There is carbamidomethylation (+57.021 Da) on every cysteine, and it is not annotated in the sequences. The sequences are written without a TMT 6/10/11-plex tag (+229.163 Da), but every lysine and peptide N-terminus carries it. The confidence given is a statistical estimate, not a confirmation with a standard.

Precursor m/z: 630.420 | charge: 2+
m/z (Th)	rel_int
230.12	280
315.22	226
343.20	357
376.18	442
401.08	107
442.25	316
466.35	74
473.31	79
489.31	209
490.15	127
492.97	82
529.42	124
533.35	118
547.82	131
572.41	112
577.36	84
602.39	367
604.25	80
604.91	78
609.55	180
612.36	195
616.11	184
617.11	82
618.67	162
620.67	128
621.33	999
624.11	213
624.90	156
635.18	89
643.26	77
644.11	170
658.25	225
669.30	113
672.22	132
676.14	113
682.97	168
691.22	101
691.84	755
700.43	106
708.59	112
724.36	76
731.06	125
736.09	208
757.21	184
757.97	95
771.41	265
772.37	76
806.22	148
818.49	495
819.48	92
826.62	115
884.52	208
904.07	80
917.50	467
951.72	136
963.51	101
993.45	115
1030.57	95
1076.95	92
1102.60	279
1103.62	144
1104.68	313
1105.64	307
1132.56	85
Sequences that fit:
1) LVSEILK | 99%
PTMs: only the fixed ones
Intensity explained: 40%
Bond coverage: 6 of 6
Protein match: CCAAT/enhancer-binding protein zeta (CEBPZ, Q03701)
Residues: 608-614
Protein's organism: Homo sapiens
Cleavage: one end was not made by the enzyme
Order not shown by the fragments: none
Peak labels:
ion	m/z
y1	376.18
y2	489.31
y3	602.39
y5	818.49
y6	917.50
b1	343.20
b2	442.25
b3	529.42
b4	658.25
b5	771.41
b6	884.52
a1	315.22
parent-H2O++	621.33
b5 iso1	772.37
y5 iso1	819.48

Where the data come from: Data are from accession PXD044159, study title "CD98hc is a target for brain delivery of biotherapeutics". The material is from Homo sapiens. Brain capillaries lysed in DDM buffer, sonicated, reduced/alkylated, TCA-precipitated, LysC/trypsin digested, TMT 10-plex labelled, pooled, high-pH reversed-phase fractionated into 8 fractions; LC-MS2/MS3 on Orbitrap Fusion. Protease for the digest: trypsin. MS instrument: Orbitrap Fusion | fragmentation: CID. Fragment masses are of low resolution, good to about 0.5 m/z.